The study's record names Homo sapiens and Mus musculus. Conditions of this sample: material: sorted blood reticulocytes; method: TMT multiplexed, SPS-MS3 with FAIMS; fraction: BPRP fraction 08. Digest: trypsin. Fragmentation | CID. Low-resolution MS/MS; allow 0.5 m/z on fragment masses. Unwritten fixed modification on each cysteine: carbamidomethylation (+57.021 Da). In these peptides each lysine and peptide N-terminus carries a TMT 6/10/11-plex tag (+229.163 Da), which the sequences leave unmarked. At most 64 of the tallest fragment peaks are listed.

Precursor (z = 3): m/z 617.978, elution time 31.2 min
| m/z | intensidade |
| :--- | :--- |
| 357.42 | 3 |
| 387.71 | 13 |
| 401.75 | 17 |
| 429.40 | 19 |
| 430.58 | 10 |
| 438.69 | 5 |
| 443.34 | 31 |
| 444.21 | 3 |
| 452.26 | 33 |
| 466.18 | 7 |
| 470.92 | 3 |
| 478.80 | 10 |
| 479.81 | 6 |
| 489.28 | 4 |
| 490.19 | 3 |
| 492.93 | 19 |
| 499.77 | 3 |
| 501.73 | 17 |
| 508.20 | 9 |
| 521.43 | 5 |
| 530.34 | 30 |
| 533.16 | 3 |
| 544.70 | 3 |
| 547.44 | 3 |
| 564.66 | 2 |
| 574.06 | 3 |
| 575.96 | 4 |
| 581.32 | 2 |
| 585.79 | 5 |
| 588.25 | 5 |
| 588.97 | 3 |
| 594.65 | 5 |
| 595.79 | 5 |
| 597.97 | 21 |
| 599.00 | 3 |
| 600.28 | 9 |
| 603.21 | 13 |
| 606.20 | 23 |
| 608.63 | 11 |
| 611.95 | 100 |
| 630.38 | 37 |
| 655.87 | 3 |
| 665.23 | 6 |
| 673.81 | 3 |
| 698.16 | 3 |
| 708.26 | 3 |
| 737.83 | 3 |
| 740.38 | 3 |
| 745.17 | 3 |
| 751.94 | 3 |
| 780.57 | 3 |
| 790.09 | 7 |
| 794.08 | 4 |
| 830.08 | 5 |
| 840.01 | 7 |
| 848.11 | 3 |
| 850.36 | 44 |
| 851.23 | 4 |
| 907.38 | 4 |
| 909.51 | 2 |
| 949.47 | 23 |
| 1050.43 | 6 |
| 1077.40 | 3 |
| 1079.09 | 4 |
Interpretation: QFCHTVGYPCVVR
ID confidence: almost certain, 99%
Close rivals: none in contention
Monoisotopic mass: 1850.9123 Da
Intensity explained: 39%
Bonds covered: 8 of 12
Protein: Multifunctional protein CAD (Cad, B2RQC6)
Location: 1076-1088
Neutral mass: 1850.912 Da
Order not shown by the fragments: Q1-C3, V11-R13
Peak annotations:
mz,ion
401.75,b(4)²⁺
452.26,b(5)²⁺
492.93,b(6)-H2O²⁺ or y(12)-H2O³⁺
501.73,b(6)²⁺
530.34,b(7)²⁺
533.16,y(4)
603.21,b(8)-NH3²⁺ or b(8)-H2O²⁺
630.38,y(5)
665.23,b(3)
740.38,b(10)²⁺
850.36,y(7)
851.23,y(7) 13C
949.47,y(8)
1050.43,y(9)